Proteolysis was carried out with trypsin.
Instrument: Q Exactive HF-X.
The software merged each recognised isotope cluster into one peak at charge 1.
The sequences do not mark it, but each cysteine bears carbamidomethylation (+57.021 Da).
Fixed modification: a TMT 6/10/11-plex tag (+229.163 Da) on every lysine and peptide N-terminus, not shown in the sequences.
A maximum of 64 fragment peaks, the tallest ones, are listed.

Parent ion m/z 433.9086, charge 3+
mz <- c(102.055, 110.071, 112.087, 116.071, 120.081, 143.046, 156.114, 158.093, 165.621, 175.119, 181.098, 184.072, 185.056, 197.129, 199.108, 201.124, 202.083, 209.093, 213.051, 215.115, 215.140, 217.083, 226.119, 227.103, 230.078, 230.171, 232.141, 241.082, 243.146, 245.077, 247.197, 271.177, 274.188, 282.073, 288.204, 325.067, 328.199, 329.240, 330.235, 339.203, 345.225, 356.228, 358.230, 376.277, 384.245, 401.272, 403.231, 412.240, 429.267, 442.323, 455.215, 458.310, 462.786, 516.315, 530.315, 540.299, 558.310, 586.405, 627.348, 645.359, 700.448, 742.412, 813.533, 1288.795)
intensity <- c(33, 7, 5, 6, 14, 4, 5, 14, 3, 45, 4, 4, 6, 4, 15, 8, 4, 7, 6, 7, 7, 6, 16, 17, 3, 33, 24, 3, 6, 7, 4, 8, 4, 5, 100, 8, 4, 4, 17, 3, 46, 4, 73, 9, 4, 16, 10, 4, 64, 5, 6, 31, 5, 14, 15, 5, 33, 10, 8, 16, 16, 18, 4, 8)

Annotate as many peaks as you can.
Imm-E: 102.06
Imm-R-NH3: 112.09
y1-NH3: 158.09
y1: 175.12
int. EP-CO: 199.11
int. EP-H2O: 209.09
int. EP: 227.10
whole tag: 230.17
y2-NH3: 271.18
y2: 288.20
a1: 330.24
b1: 358.23
a2: 401.27
y3: 403.23
b2-NH3: 412.24
b2: 429.27
int. PELD: 455.22
y4: 516.32
a3: 530.32
b3-H2O: 540.30
b3: 558.31
y5-H2O: 627.35
y5: 645.36
y6: 742.41

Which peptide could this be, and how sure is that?
QAEPELDLR (0.99)